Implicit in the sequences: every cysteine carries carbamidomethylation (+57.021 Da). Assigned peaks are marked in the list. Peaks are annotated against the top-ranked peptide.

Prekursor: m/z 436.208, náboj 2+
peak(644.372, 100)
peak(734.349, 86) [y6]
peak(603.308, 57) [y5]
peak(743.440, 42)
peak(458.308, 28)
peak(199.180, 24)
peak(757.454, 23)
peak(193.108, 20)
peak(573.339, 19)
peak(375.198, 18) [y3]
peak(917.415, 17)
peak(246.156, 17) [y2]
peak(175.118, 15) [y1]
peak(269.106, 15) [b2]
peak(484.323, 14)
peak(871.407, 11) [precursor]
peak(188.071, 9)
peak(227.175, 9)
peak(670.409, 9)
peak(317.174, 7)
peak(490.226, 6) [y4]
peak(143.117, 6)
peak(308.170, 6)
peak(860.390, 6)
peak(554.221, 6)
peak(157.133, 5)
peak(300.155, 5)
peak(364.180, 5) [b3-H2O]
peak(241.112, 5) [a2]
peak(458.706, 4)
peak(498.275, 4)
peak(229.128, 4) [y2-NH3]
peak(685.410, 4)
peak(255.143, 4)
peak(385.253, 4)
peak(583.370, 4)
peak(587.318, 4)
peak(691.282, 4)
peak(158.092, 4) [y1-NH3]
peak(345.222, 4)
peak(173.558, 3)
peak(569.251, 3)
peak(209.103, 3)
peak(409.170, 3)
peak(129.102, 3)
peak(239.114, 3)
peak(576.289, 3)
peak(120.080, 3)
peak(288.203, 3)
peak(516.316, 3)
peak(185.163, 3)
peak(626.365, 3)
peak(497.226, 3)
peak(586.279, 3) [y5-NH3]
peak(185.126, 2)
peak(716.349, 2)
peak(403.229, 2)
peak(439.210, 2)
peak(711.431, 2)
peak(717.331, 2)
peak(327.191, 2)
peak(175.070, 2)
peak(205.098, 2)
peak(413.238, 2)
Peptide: HMLDEAR - high
Formula: C35H58N12O12S | Calculated mass: 870.4018 Da | Bonds covered: 6 of 6 | Observed mass: 870.401 Da | Peptide ends: one end was not made by the enzyme

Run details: Species: Schaalia odontolytica. Recorded for this sample: material: cell wall; medium: brain heart infusion (BHI) broth; time: 24 h growth; extract: mutanolysin-released cell wall proteins. Digestion of the proteins employed trypsin. Spectra were acquired on Orbitrap Fusion.